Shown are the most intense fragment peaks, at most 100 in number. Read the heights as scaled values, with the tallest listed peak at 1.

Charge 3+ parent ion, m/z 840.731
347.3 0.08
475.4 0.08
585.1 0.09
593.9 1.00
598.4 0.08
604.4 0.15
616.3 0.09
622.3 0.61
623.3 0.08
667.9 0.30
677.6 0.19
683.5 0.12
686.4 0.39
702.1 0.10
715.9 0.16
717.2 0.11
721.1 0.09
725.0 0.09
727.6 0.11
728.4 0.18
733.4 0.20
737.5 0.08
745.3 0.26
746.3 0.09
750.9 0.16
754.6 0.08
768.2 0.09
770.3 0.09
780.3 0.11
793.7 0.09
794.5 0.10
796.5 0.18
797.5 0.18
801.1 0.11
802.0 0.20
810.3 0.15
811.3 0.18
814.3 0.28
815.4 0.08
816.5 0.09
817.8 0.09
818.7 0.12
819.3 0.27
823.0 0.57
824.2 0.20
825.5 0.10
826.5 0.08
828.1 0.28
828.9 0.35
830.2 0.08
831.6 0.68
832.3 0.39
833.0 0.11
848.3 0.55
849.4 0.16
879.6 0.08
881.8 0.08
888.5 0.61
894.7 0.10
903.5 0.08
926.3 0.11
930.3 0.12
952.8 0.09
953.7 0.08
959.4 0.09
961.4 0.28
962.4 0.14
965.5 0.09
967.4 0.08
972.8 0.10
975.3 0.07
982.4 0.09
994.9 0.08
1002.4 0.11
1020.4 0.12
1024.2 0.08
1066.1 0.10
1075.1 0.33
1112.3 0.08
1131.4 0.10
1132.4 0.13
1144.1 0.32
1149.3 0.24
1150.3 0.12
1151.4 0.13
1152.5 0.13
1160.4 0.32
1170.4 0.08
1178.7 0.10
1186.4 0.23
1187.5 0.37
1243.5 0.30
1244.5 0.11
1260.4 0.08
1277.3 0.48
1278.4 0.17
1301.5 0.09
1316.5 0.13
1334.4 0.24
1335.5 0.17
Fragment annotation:
y10++ 593.9
y16++ 888.5
y11++ 622.3
y7 848.3
b12 1277.3
y12++ 686.4
b8 832.3
b22++ 1187.5
y19++ 1075.1
b21++ 1144.1
y21++ 1160.4
y11 1243.5
b13++ 667.9
b8-H2O 814.3
y8 961.4
b7 745.3
b13 1334.4
b11 1149.3
y10 1186.4
y6 733.4
b12 isotope 1278.4
b13 isotope 1335.5
y7 isotope 849.4
y13++ 750.9
y5 604.4
y8 isotope 962.4
b11 isotope 1150.3
b10 1020.4
b10-H2O 1002.4
b15++ 780.3
y11 isotope 1244.5
b7 isotope 746.3
y17++ 952.8
b6 616.3
b8-H2O isotope 815.4
y4 475.4
y3 347.3
b6-H2O 598.4
Candidate peptides:
1) TVGNPFESSTEQGPQIDEEQLSK | 0.99
PTMs: none
Chemical formula: C106H166N28O43
Theoretical neutral mass: 2519.1664 Da
Backbone bonds with an ion: 17 of 22
Observed mass: 2519.171 Da

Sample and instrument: Sample organism: Bemisia tabaci. Sample details: material: whole adult insects; medium: cotton seedlings. The sample was digested using trypsin. Which instrument? LTQ Orbitrap Velos. Low-resolution MS/MS; allow 0.5 m/z on fragment masses.